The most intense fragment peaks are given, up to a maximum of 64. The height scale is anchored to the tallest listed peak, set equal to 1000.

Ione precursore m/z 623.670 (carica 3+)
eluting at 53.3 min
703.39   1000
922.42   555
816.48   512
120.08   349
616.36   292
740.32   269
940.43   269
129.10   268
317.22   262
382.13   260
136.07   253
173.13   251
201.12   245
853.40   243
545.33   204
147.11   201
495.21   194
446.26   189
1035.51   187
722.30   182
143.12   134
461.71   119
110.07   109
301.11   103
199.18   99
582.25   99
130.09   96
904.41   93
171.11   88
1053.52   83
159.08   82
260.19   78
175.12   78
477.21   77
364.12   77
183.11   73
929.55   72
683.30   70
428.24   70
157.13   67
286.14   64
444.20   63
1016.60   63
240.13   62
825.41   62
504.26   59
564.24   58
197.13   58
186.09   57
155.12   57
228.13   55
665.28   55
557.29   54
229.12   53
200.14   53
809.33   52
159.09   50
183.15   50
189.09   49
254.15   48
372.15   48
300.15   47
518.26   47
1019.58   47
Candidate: EDHISTGLSLLSAVEGLK (prob. 99%)
Theoretical neutral mass: 1867.9891 Da | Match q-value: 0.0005
Labelled peaks:
110.07  immonium H
129.10  y1-H2O
130.09  y1-NH3
143.12  int(GL-CO)
147.11  y1
159.08  int(TG)
171.11  int(GL)
173.13  int(IS-CO)
183.11  int(IS-H2O)
189.09  int(ST)
201.12  int(IS)
229.12  int(VE)
260.19  y2
286.14  int(VEG)
300.15  int(AVE)
317.22  y3
364.12  b3-H2O
382.13  b3
428.24  y4-H2O
446.26  y4
461.71  b9-H2O++
477.21  b4-H2O
495.21  b4
518.26  b10-H2O++
545.33  y5
564.24  b5-H2O
582.25  b5
616.36  y6
665.28  b6-H2O
683.30  b6
703.39  y7
722.30  b7-H2O
740.32  b7
816.48  y8
825.41  a8
853.40  b8
922.42  b9-H2O
929.55  y9
940.43  b9
1016.60  y10
1035.51  b10-H2O
1053.52  b10

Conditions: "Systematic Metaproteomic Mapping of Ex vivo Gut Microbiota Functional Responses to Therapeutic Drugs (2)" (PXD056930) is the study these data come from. Enzymatic digestion was performed using trypsin. The peptide ions were fragmented by HCD; the mass spectrometer was Orbitrap Exploris 480.